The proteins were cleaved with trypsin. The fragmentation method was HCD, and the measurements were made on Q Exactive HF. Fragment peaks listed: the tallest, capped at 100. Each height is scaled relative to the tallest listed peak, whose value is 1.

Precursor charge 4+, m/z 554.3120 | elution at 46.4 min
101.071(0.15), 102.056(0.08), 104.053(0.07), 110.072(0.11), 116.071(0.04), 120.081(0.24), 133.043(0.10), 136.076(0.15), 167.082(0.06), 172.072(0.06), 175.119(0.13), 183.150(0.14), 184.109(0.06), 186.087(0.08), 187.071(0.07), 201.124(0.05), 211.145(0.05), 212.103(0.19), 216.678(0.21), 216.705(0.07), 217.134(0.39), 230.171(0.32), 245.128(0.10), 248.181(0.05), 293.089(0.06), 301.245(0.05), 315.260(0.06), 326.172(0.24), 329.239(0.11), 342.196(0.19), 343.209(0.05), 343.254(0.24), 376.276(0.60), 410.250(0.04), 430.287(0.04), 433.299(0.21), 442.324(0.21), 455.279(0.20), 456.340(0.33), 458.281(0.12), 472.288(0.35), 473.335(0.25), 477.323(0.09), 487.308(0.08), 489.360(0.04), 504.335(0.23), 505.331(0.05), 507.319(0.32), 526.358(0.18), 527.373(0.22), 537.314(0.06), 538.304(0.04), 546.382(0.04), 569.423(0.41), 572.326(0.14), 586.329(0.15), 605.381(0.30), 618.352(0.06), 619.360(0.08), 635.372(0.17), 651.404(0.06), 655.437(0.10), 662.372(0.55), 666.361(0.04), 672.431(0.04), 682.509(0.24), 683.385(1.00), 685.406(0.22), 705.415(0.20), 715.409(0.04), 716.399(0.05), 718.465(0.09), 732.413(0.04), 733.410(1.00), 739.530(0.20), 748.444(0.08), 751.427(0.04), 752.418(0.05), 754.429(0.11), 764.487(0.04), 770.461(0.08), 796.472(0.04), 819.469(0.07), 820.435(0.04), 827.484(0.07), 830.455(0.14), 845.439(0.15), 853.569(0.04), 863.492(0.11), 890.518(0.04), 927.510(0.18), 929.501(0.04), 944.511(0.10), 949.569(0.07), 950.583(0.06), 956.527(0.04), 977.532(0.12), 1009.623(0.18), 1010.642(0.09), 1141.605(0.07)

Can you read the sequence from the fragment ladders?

The uncharged mass of the precursor at m/z 554.3120 (4+) is 2213.219 Da.

The y-ion series, read from the C-terminus, with a start of 19.018 (water plus a proton):
y1 376.276: +357.258 = K(+229.16)
y2 507.319: +131.043 = M
y3 635.372: +128.053 = Q
y5 863.492: +228.120 = a gap (could be D + L/I, or E + V, in either order)
Subtracting the last y ion from MH+: 1350.73 = a gap, left open

b-ion series, N-terminus onward, starting at 1.007 (a proton):
b1 343.254: +342.247 = L/I with the terminal +229.16
b2 456.340: +113.086 = L/I
b3 527.373: +71.033 = A
b4 655.437: +128.064 = Q
b5 770.461: +115.024 = D
b6 827.484: +57.023 = G
b7 956.527: +129.043 = E
b9 1141.605: +185.078 = a gap (could be A + N, or G + Q, in either order)

From b 1141.605, y 863.492 and the neutral mass: 210.14 = a gap (could be L/I + P, in either order)

What the steps support is (+229.16)-LLAQDGE{185.078}{210.14}{228.120}QMK(+229.16); they leave the rest open. I and L are not distinguished.

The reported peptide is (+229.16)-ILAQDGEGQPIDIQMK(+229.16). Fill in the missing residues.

The gap of 185.078 is GQ, calculated 185.080.
The gap of 210.14 is PI, calculated 210.137.
The gap of 228.120 is DI, calculated 228.111.
Calculated mass 2213.213 Da; observed 2213.219 Da.

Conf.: 99%
Marked peaks:
imm. Q	101.07
imm. E	102.06
imm. M	104.05
tag ion	230.17
a1	315.26
b1	343.25
y1	376.28
b2	456.34
y2	507.32
b3	527.37
y7++	537.31
y3-NH3	618.35
y3	635.37
b4	655.44
b5	770.46
b6	827.48
y5	863.49
b7	956.53
b9	1141.61